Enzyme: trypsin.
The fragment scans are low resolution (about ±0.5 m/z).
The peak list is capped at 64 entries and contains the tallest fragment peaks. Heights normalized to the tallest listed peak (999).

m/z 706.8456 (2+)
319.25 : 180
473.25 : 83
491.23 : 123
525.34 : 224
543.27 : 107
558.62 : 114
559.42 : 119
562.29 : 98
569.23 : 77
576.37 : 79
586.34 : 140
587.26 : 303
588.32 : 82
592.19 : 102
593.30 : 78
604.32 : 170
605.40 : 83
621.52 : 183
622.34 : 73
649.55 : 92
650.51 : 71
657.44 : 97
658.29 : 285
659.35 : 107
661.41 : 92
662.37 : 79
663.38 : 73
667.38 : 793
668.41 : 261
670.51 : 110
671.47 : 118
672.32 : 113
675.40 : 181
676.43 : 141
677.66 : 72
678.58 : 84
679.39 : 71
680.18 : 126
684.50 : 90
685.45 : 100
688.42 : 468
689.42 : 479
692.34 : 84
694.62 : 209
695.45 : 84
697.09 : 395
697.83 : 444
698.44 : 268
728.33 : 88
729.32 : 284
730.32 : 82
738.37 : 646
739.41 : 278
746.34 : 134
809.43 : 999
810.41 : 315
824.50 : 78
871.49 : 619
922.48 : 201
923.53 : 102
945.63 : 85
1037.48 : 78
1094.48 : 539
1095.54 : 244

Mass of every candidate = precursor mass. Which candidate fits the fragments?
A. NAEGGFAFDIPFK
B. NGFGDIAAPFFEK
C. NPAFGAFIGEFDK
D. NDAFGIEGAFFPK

The answer is B, NGFGDIAAPFFEK. Matched b and y ions stand at 2 for A, 13 for B, 2 for C and 2 for D.

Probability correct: 0.99
Annotated peaks: 319.25 -> b3, 473.25 -> b5-H2O, 491.23 -> b5, 576.37 -> a6, 586.34 -> b6-H2O, 587.26 -> b6-NH3, 588.32 -> b6-NH3 M+1, 604.32 -> b6, 605.40 -> b6 M+1, 621.52 -> y11++, 658.29 -> b7-NH3, 659.35 -> b7-NH3 M+1, 667.38 -> y5, 668.41 -> y5 M+1, 675.40 -> b7, 697.83 -> p-H2O++, 728.33 -> b8-H2O, 729.32 -> b8-NH3, 730.32 -> b8-NH3 M+1, 738.37 -> y6, 739.41 -> y6 M+1, 746.34 -> b8, 809.43 -> y7, 810.41 -> y7 M+1, 922.48 -> y8, 923.53 -> y8 M+1, 1037.48 -> y9, 1094.48 -> y10, 1095.54 -> y10 M+1